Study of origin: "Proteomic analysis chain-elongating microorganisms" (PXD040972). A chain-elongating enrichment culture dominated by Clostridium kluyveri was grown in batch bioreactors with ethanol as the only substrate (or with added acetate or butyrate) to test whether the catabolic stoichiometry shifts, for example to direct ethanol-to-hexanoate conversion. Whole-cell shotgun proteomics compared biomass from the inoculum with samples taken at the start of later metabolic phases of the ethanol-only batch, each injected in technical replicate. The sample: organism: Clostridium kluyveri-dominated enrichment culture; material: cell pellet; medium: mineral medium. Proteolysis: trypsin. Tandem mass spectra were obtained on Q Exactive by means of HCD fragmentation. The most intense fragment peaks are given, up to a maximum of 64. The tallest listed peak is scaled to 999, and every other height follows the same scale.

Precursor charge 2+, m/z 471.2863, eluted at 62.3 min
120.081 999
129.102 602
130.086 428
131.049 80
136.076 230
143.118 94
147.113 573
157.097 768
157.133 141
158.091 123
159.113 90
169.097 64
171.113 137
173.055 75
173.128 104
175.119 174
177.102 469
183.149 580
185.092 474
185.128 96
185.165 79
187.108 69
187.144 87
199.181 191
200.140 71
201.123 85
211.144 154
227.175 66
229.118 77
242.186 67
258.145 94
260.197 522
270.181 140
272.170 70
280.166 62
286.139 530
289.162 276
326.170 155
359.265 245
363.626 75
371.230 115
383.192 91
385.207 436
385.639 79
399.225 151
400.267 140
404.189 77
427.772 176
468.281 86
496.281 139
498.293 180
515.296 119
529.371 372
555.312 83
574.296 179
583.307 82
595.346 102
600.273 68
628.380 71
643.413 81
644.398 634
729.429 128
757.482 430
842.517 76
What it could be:
  SPIDGIVIK, 99%
Chemical formula: C43H76N10O13 | Monoisotopic mass: 940.5593 Da | Error: -1.4 ppm | Share of listed intensity explained: 53% | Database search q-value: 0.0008 | Measured neutral mass: 940.558 Da
Ions assigned:
120.081 999 ?
129.102 602 y1-H2O
130.086 428 y1-NH3
131.049 80 ?
136.076 230 ?
143.118 94 ?
147.113 573 y1
157.097 768 a2
157.133 141 ?
158.091 123 ?
159.113 90 ?
169.097 64 ?
171.113 137 ?
173.055 75 ?
173.128 104 ?
175.119 174 ?
177.102 469 ?
183.149 580 ?
185.092 474 b2
185.128 96 ?
185.165 79 ?
187.108 69 ?
187.144 87 ?
199.181 191 ?
200.140 71 ?
201.123 85 ?
211.144 154 ?
227.175 66 ?
229.118 77 ?
242.186 67 y2-H2O
258.145 94 ?
260.197 522 y2
270.181 140 a3
272.170 70 ?
280.166 62 b3-H2O
286.139 530 internal IDG
289.162 276 ?
326.170 155 internal PID
359.265 245 y3
363.626 75 ?
371.230 115 ?
383.192 91 internal PIDG
385.207 436 internal DGIV
385.639 79 ?
399.225 151 internal IDGI
400.267 140 ?
404.189 77 ?
427.772 176 y8++
468.281 86 ?
496.281 139 ?
498.293 180 ?
515.296 119 ?
529.371 372 y5
555.312 83 a6
574.296 179 ?
583.307 82 b6
595.346 102 internal PIDGIV
600.273 68 ?
628.380 71 ?
643.413 81 ?
644.398 634 y6
729.429 128 ?
757.482 430 y7
842.517 76 ?